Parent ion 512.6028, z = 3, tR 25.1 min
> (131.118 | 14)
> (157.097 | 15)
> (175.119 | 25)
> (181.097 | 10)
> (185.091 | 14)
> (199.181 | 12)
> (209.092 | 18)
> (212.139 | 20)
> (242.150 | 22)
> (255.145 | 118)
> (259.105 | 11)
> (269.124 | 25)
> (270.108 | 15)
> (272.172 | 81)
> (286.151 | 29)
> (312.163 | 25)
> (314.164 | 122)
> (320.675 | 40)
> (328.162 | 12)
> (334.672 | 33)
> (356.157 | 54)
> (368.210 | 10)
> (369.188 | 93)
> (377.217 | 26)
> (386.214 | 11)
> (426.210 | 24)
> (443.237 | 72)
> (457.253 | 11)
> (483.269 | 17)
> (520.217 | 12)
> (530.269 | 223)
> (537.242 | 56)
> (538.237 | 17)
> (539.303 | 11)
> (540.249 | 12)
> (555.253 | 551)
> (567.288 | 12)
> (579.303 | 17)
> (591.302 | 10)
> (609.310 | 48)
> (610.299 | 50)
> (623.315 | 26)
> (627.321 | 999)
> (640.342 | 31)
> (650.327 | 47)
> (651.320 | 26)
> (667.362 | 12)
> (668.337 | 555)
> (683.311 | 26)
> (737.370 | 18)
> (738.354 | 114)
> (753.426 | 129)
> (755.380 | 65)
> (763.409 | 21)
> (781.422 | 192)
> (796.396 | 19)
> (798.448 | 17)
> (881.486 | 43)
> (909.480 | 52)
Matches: {"ERGPDLLQPSGNPR": 0.99}
Modified residues: none; Calculated mass: 1534.7852 Da; Cleavages seen: 10 of 13; Measured neutral mass: 1534.787 Da; Order not shown by the fragments: E1-R2, G3-D5
Interpreted peaks:
y1: 175.119
y2: 272.172
y3: 386.214
y4: 443.237
y5: 530.269
y6: 627.321
y6 2+: 314.164
y7: 755.380
b2: 286.151
b5: 555.253
b6: 668.337
b6 2+: 334.672
b7: 781.422
b8: 909.480
y2-NH3: 255.145
y3-NH3: 369.188
y4-NH3: 426.210
y6-H2O: 609.310
y6-NH3: 610.299
y7-H2O: 737.370
y7-NH3: 738.354
b2-NH3: 269.124
b5-H2O: 537.242
b6-H2O: 650.327
b7-H2O: 763.409
b11-NH3 2+: 567.288
a6: 640.342
a7: 753.426
a8: 881.486
int. PS-CO: 157.097
int. PS: 185.091
int. LQ: 242.150
int. SGN: 259.105
int. GPD: 270.108
int. PSGN: 356.157

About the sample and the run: Conditions of this sample: run type: standard. Fragmentation by HCD. These are synthetic peptides, not a digest.